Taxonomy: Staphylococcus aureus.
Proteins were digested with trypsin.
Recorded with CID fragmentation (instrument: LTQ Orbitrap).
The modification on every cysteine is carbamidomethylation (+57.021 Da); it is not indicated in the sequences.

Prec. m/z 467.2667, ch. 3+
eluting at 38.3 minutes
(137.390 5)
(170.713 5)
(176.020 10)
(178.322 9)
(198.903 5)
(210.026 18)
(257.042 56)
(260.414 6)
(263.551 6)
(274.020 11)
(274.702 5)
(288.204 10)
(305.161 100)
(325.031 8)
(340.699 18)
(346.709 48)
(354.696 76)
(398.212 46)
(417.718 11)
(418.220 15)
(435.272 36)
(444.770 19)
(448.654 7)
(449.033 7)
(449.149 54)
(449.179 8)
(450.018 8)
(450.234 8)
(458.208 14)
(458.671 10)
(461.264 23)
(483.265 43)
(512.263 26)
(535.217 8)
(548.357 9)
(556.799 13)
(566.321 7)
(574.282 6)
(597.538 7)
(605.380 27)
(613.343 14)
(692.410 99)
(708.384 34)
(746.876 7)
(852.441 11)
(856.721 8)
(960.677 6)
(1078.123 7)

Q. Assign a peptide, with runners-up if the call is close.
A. HIGGFPVSGLFLR - 99%

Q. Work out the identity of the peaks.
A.
m/z 288.204: y2
m/z 305.161: b6++
m/z 346.709: y6++
m/z 354.696: b7++
m/z 398.212: b8++
m/z 417.718: b9-H2O++
m/z 435.272: y3
m/z 444.770: y8++
m/z 461.264: p-H2O+++
m/z 483.265: b10++
m/z 512.263: b5
m/z 548.357: y4
m/z 556.799: b11++
m/z 566.321: y11-H2O++
m/z 605.380: y5
m/z 613.343: b12++
m/z 692.410: y6
m/z 708.384: b7
m/z 852.441: b9